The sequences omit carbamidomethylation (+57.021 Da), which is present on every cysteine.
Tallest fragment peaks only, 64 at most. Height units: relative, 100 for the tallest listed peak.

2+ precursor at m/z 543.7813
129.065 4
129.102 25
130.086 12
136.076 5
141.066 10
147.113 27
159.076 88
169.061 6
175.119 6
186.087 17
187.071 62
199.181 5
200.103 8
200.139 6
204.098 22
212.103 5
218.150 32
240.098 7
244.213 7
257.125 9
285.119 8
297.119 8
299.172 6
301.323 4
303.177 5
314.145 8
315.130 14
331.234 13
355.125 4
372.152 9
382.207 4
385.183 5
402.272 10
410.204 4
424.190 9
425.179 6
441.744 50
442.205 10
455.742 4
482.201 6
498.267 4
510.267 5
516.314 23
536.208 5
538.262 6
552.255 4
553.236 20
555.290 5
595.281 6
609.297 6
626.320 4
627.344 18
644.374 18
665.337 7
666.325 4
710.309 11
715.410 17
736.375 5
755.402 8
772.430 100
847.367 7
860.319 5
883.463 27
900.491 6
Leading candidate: DAQGAQNALAK
Confidence: 99%
Molecular formula: C44H75N15O17 | Monoisotopic mass: 1085.5465 Da | Precursor error: +1.4 ppm | Explained intensity: 71% | Protein match: Polyadenylate-binding protein, putative (EHI_033250, C4M6Y2) | Location: 347-357 | Protein's organism: Entamoeba histolytica | Measured neutral mass: 1085.548 Da | Order not fixed by the main ion series: D1-A2
Peak assignments: 772.430 is y8; 159.076 is a2; 187.071 is b2; 218.150 is y2; 147.113 is y1; 883.463 is y9-NH3; 129.102 is y1-H2O; 516.314 is y5; 553.236 is b6-H2O; 644.374 is y6; 627.344 is y6-NH3; 715.410 is y7; 186.087 is internal QG; 315.130 is b3; 331.234 is y3; 130.086 is y1-NH3; 402.272 is y4; 257.125 is internal AQG; 372.152 is b4; 755.402 is y8-NH3; 200.103 is internal AQ; 297.119 is b3-H2O; 314.145 is internal AQN; 900.491 is y9; 425.179 is b5-H2O; 169.061 is b2-H2O; 200.139 is y2-H2O; 299.172 is internal NAL; 385.183 is internal QGAQ; 355.125 is b4-NH3; 129.065 is internal GA

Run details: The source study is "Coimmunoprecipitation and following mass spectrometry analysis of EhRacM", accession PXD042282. Organism: Entamoeba histolytica HM-1:IMSS. The sample: strain: HM-1:IMSS; material: trophozoites; genotype: HA-EhRacM overexpression; treatment: DSP crosslinking; medium: BIS medium; extract: anti-HA co-immunoprecipitation eluate. Proteins were proteolysed with trypsin. The instrument was Orbitrap Fusion Lumos.